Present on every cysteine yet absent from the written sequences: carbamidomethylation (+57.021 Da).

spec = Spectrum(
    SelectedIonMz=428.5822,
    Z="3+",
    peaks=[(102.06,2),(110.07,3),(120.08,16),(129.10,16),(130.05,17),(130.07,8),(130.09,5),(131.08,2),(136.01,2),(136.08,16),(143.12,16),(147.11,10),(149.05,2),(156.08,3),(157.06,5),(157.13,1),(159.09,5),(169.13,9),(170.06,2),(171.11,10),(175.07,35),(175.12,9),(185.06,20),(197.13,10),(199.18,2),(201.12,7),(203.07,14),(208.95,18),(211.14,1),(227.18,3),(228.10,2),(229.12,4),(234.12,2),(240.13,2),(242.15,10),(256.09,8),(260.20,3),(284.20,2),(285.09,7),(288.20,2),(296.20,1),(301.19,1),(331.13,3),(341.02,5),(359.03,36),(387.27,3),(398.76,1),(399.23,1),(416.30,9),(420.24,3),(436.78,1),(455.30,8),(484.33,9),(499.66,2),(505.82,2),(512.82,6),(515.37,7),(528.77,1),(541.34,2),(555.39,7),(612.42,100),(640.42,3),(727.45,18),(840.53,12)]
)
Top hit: DSAGLLDPVLRK
Estimated confidence: 0.99
Alternatives: none
PTMs: none; Molecular formula: C56H98N16O18; Theoretical neutral mass: 1282.7245 Da; Mass error: +0.2 ppm; Explained intensity: 60%; Cleavages seen: 9 of 11; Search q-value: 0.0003; Organism: Mus musculus; Stretches of unproven order: D1-S2, L10-R11
Fragment annotation: y1-H2O 129.10 | y1-NH3 130.09 | int GL-CO 143.12 | y1 147.11 | int PV-CO 169.13 | int GL 171.11 | a2 175.07 | b2-H2O 185.06 | int PV 197.13 | int LL-CO 199.18 | int LD-CO 201.12 | b2 203.07 | int LL 227.18 | int LD 229.12 | int AGL 242.15 | b3-H2O 256.09 | int GLL 284.20 | b4 331.13 | int GLLD 399.23 | y3 416.30 | y9 2+ 505.82 | y4 515.37 | y10 2+ 541.34 | y5 612.42 | y6 727.45 | y7 840.53

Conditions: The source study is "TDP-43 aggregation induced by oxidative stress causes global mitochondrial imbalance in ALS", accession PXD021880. Taxonomy: Mus musculus. The digest was prepared with trypsin. Acquired on Q Exactive HF. Note that fragments of known charge are reported as if singly charged.